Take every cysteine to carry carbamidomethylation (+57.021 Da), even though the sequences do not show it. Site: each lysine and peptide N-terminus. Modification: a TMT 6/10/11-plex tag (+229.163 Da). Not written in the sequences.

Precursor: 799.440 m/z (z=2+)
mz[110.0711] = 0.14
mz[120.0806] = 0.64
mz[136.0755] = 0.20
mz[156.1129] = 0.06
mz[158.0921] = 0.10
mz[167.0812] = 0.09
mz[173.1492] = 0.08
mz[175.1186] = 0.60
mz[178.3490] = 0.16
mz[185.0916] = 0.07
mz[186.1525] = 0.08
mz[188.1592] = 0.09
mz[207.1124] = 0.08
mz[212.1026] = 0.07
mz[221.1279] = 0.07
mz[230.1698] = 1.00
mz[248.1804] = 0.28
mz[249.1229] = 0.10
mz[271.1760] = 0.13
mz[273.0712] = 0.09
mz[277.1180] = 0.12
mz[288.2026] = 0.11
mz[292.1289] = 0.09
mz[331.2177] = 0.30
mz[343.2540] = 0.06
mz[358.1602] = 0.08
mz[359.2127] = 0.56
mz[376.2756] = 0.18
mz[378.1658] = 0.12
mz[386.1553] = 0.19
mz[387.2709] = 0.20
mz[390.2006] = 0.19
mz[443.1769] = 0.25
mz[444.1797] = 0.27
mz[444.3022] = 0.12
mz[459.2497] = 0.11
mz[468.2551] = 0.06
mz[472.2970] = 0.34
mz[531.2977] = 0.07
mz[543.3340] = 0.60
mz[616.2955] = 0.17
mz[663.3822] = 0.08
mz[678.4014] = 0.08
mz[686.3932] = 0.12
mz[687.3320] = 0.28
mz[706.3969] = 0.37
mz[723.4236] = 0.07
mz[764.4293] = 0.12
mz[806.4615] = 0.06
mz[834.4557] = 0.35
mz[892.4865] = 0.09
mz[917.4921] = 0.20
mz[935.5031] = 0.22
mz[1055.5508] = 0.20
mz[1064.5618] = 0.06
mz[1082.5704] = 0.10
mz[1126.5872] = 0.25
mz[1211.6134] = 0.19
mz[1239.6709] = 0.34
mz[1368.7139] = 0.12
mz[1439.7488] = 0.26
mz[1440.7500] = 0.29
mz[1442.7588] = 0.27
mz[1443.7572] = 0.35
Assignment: ELAYQTFEVLR (confident)
Modified residues: only the fixed ones | Elemental formula: C71[13C]4H117N16[15N]O21 | Backbone bonds with an ion: 10 of 10 | Neutral mass: 1596.865 Da
Marked peaks: y1 = 175.1186 | y2 = 288.2026 | y3 = 387.2709 | y5 = 663.3822 | y6 = 764.4293 | y7 = 892.4865 | y8 = 1055.5508 | y9 = 1126.5872 | y10 = 1239.6709 | b1 = 359.2127 | b2 = 472.2970 | b3 = 543.3340 | b4 = 706.3969 | b5 = 834.4557 | b6 = 935.5031 | b7 = 1082.5704 | b8 = 1211.6134 | y1-17 = 158.0921 | y2-17 = 271.1760 | b6-18 = 917.4921 | b7-18 = 1064.5618 | a1 = 331.2177 | a2 = 444.3022 | a4 = 678.4014 | a5 = 806.4615 | int. TF-28 = 221.1279 | int. TF = 249.1229 | int. FE = 277.1180 | int. YQ = 292.1289 | int. TFE = 378.1658 | F immonium = 120.0806 | Y immonium = 136.0755 | whole tag = 230.1698

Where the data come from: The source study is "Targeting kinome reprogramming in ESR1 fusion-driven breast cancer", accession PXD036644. Species in the dataset: Homo sapiens and Mus musculus. Experimental condition: material: patient-derived xenograft tumor; clinical group: ER-positive breast cancer; fraction: 05. Digestion enzyme: trypsin. Spectra from LTQ Orbitrap, fragmentation method HCD.